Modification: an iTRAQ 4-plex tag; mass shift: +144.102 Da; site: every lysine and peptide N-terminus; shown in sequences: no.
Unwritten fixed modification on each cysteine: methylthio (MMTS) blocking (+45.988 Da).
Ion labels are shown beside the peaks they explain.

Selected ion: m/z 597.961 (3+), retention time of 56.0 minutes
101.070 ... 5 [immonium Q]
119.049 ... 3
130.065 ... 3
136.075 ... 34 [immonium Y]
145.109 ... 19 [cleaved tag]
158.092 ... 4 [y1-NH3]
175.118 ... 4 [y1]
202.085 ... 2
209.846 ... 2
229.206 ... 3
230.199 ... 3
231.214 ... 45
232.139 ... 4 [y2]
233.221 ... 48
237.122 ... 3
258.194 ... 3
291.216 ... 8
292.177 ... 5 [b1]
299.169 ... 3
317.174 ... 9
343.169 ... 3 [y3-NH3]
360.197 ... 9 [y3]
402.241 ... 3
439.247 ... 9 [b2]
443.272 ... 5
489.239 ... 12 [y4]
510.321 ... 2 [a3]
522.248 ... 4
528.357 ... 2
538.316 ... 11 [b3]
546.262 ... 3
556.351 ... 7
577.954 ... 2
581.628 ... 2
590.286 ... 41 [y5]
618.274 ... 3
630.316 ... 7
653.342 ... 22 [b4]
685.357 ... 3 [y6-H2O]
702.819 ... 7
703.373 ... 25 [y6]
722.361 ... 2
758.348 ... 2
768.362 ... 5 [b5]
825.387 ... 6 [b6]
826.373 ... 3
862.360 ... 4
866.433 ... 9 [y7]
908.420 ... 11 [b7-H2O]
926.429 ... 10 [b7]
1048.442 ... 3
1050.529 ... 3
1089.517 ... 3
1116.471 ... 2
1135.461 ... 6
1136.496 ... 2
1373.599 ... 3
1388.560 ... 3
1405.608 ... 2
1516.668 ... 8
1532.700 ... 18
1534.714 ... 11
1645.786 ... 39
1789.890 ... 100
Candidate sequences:
  FFVDN(deam)GTYLTEQGR	0.99
Monoisotopic mass: 1790.8597 Da
Intensity explained: 39%
Cleavages seen: 13 of 13
Precursor neutral mass: 1790.861 Da

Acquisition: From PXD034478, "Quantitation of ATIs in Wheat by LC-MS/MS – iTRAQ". Organisms in this study: Triticum aestivum and Triticum turgidum subsp. durum. Flour extracted with 50% 1-propanol/Tris/DTT (total extractable protein), acetone precipitation, trypsin digestion, iTRAQ 4-plex labelling, high-pH RP fractionation into 12 fractions, nanoLC on PepMap C18 with Q Exactive HF DDA. enzyme=trypsin. Acquisition was done on Q Exactive HF.